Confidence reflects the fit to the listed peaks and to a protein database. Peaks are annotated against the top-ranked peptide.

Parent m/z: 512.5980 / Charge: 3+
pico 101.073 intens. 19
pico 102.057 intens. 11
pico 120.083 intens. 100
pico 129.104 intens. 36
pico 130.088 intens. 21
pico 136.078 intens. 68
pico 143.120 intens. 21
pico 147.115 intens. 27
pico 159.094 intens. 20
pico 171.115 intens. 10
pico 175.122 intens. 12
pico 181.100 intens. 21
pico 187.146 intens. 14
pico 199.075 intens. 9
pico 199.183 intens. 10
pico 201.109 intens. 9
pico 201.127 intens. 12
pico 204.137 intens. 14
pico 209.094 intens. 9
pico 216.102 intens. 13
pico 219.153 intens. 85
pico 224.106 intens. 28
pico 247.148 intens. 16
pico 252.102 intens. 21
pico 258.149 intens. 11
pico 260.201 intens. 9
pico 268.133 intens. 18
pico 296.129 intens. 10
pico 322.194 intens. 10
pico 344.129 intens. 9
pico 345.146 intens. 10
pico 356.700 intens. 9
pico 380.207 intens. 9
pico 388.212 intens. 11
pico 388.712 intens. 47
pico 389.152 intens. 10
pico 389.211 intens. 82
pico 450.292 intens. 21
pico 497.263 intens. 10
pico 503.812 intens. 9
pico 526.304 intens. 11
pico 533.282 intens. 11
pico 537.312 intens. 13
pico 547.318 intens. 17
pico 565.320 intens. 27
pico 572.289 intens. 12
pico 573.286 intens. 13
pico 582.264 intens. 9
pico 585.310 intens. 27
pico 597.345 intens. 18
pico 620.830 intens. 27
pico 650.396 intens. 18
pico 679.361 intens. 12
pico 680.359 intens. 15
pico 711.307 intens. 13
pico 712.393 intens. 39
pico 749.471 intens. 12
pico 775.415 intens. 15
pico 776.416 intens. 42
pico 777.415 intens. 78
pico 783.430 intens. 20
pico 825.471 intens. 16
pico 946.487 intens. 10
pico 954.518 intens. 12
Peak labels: 147.115 = y1+ | 260.201 = y2+ | 526.304 = y4+ | 597.345 = y5+ | 783.430 = y6+ | 946.487 = y7+ | 129.104 = y1-H2O+ | 130.088 = y1-NH3+ | 389.152 = b3-NH3+ | 572.289 = b5-H2O+ | 101.073 = a1+ | 102.057 = immonium E | 136.078 = immonium Y | 159.094 = immonium W
Peptide call: QNYALYWAHEIK, probability 90%
Mods: none
Chemical formula: C73H102N18O19
Theoretical neutral mass: 1534.7569 Da
Protein: histidine kinase (BTBSAS_10289, A0A1D2KC60)
Position in protein: 123-134
Taxon: Brochothrix thermosphacta
Measured neutral mass: 1534.772 Da

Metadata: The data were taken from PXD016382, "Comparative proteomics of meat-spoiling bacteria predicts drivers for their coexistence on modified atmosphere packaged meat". Sample details: material: bacterial cells; medium: meat simulation medium; time: exponential growth phase. Enzyme: trypsin. Fragmentation by HCD; spectra measured on Q Exactive HF-X.